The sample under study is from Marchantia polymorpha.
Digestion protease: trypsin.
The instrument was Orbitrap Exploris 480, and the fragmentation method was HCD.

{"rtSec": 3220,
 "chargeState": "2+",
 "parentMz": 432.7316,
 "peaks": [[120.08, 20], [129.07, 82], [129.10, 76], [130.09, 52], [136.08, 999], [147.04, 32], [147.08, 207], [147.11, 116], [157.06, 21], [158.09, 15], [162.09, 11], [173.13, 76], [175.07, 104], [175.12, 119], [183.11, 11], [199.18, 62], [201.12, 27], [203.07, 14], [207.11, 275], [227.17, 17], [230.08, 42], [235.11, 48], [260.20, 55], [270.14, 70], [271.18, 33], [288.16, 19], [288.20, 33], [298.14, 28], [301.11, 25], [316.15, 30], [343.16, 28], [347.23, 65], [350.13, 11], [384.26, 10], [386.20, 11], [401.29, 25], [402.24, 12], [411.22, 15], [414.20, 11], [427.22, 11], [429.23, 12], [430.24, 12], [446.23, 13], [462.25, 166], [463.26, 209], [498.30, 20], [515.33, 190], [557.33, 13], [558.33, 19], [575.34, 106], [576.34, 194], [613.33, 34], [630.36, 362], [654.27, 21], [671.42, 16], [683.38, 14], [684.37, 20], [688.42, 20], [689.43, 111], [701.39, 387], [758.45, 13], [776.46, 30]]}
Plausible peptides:
1. YADNLLR (prob. 0.99)
Chemical formula: C38H61N11O12
Intensity explained: 57%
Backbone bonds with an ion: 6 of 6
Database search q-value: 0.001
Labelled peaks:
mz,ion
175.12,y1
288.20,y2
401.29,y3
515.33,y4
630.36,y5
701.39,y6
235.11,b2
350.13,b3
158.09,y1-NH3
271.18,y2-NH3
384.26,y3-NH3
498.30,y4-NH3
613.33,y5-NH3
683.38,y6-H2O
684.37,y6-NH3
207.11,a2
199.18,int(LL-CO)
227.17,int(LL)
230.08,int(DN)
301.11,int(ADN)
343.16,int(DNL)
414.20,int(ADNL)
136.08,imm. Y